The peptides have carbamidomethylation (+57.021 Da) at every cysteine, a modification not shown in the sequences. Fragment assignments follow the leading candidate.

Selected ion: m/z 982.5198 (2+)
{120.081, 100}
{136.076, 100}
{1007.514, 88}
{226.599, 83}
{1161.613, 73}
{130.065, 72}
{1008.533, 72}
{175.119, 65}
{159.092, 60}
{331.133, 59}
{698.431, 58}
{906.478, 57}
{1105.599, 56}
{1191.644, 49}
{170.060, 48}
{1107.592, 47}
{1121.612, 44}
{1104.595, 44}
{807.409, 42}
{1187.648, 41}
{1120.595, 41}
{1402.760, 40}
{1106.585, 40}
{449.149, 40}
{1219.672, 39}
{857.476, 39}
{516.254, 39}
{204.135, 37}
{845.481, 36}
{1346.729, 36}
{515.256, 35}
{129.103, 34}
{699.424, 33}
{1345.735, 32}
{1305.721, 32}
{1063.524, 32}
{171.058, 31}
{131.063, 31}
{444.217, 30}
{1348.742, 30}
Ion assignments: {"120.081": "F immonium", "129.103": "y1-H2O", "204.135": "y2", "444.217": "y4-NH3", "857.476": "y8"}
Sequence: [-17.0265]-QFLLGSSFMISPVLEQGK - low; or MTSLSIQPFPEISRMAR - very low
Precursor neutral mass: 1963.025 Da

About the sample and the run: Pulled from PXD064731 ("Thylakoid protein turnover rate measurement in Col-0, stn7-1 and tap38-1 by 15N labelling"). Sampled organism(s): Arabidopsis thaliana. Proteolysis was carried out with trypsin. These are HCD spectra acquired on Orbitrap Exploris 240.